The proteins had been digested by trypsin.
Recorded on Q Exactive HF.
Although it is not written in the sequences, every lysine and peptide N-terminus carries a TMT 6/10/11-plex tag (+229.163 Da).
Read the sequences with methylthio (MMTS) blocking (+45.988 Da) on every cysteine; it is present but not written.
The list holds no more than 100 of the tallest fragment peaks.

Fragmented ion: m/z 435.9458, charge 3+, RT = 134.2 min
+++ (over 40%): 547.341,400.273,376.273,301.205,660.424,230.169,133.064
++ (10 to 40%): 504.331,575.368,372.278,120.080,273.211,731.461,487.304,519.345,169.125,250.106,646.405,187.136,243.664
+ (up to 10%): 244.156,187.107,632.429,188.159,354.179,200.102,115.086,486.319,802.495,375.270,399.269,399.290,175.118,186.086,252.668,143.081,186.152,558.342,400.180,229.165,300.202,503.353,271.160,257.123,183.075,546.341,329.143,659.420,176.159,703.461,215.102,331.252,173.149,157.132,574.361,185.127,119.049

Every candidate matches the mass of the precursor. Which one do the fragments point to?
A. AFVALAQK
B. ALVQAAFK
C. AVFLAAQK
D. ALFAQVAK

C
For the b and y ions, the match counts are 8 for A, 2 for B, 11 for C and 2 for D.

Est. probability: 0.99
Matched peaks:
- y1, 376.273
- y2, 504.331
- y2++, 252.668
- y3, 575.368
- y4, 646.405
- b1, 301.205
- b2, 400.273
- b3, 547.341
- b4, 660.424
- b5, 731.461
- b6, 802.495
- y2-H2O, 486.319
- y2-NH3, 487.304
- y2-NH3++, 244.156
- y3-NH3, 558.342
- a1, 273.211
- a2, 372.278
- a3, 519.345
- a4, 632.429
- a5, 703.461
- internal AA-CO, 115.086
- internal AA, 143.081
- internal LA-CO, 157.132
- internal LA, 185.127
- internal AQ, 200.102
- imm F, 120.080
- tag ion, 230.169